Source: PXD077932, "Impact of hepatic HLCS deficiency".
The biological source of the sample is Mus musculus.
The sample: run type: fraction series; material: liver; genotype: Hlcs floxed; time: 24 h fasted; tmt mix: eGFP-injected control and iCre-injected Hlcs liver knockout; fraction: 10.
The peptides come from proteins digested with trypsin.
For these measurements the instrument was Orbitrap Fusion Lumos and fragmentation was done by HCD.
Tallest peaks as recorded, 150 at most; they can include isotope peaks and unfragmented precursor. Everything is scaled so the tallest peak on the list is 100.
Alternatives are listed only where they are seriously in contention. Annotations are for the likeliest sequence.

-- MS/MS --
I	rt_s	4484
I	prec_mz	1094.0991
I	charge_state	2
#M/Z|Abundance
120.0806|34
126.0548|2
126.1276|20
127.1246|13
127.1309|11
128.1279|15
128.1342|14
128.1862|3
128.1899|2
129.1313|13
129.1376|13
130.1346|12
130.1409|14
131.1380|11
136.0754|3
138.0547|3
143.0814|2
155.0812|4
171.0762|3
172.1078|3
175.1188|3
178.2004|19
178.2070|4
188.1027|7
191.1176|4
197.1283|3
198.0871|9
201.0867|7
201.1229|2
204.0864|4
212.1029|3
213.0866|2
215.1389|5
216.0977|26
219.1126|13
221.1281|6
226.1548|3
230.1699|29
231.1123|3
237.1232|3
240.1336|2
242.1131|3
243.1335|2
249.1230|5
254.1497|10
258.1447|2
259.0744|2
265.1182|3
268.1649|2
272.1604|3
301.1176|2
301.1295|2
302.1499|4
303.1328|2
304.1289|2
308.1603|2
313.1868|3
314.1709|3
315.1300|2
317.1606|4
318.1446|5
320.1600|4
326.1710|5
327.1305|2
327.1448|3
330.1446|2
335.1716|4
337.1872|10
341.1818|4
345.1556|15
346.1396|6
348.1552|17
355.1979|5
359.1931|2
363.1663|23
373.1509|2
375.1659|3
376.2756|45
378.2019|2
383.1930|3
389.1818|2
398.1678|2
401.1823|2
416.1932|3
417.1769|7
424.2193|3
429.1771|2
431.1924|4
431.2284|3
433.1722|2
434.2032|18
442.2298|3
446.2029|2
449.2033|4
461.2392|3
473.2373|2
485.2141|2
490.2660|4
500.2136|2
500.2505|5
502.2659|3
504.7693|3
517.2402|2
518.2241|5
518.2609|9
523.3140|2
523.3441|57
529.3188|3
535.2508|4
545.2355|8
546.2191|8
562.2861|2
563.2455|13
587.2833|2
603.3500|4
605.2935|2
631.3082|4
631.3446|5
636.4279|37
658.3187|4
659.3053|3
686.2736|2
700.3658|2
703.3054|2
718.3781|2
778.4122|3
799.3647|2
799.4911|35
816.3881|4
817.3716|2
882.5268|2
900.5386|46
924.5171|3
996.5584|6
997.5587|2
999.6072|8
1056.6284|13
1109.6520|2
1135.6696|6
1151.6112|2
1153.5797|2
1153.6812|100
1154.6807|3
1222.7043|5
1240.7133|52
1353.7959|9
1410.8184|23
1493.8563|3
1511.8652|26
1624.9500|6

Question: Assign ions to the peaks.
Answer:
m/z 376.2756: y1
m/z 523.3441: y2
m/z 636.4279: y3
m/z 799.4911: y4
m/z 900.5386: y5
m/z 999.6072: y6
m/z 1056.6284: y7
m/z 1153.6812: y8
m/z 1240.7133: y9
m/z 1353.7959: y10
m/z 1410.8184: y11
m/z 1511.8652: y12
m/z 1624.9500: y13
m/z 216.0977: b2
m/z 363.1663: b3
m/z 434.2032: b4
m/z 563.2455: b5
m/z 882.5268: y5-H2O
m/z 1135.6696: y8-H2O
m/z 1222.7043: y9-H2O
m/z 1493.8563: y12-H2O
m/z 198.0871: b2-H2O
m/z 345.1556: b3-H2O
m/z 346.1396: b3-NH3
m/z 416.1932: b4-H2O
m/z 417.1769: b4-NH3
m/z 545.2355: b5-H2O
m/z 546.2191: b5-NH3
m/z 658.3187: b6-H2O
m/z 659.3053: b6-NH3
m/z 816.3881: b8-H2O
m/z 817.3716: b8-NH3
m/z 188.1027: a2
m/z 335.1716: a3
m/z 535.2508: a5
m/z 155.0812: internal PG
m/z 191.1176: internal FA-CO
m/z 197.1283: internal IT-H2O
m/z 201.0867: internal AE
m/z 201.1229: internal LS
m/z 215.1389: internal IT
m/z 219.1126: internal FA
m/z 221.1281: internal TF-CO
m/z 231.1123: internal TF-H2O
m/z 237.1232: internal TY-CO
m/z 240.1336: internal GLS-H2O
m/z 242.1131: internal SPG
m/z 243.1335: internal EI
m/z 249.1230: internal TF
m/z 254.1497: internal PGV
m/z 258.1447: internal GLS
m/z 265.1182: internal TY
m/z 272.1604: internal ITG
m/z 302.1499: internal TFA-H2O
m/z 314.1709: internal AEI
m/z 320.1600: internal TFA
m/z 330.1446: internal FAE-H2O
m/z 341.1818: internal SPGV
m/z 348.1552: internal FAE
m/z 355.1979: internal GLSP
m/z 359.1931: internal TGLS
m/z 378.2019: internal TYL
m/z 449.2033: internal TFAE
m/z 461.2392: internal FAEI
m/z 518.2609: internal PGVTY
m/z 631.3446: internal PGVTYL
m/z 120.0806: imm(F)
m/z 136.0754: imm(Y)
m/z 230.1699: tag ion
m/z 126.1276: reporter ion
m/z 127.1246: reporter ion
m/z 127.1309: reporter ion
m/z 128.1279: reporter ion
m/z 128.1342: reporter ion
m/z 129.1313: reporter ion
m/z 129.1376: reporter ion
m/z 130.1346: reporter ion
m/z 130.1409: reporter ion
m/z 131.1380: reporter ion
m/z 1154.6807: y8 iso1

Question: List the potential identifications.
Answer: NTFAEITGLSPGVTYLFK[TMT6plex]
How sure: 99%

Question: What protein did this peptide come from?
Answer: Fibronectin (Fn1, P11276), residues 958 to 975.

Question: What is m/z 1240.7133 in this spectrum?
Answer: Assignment for m/z 1240.7133: y9, i.e. the last 9 residues (SPGVTYLFK), charge 1+.

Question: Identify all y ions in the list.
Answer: y1, y2, y3, y4, y5, y6, y7, y8, y9, y10, y11, y12 and y13.

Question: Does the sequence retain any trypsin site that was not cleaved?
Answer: Count: 0.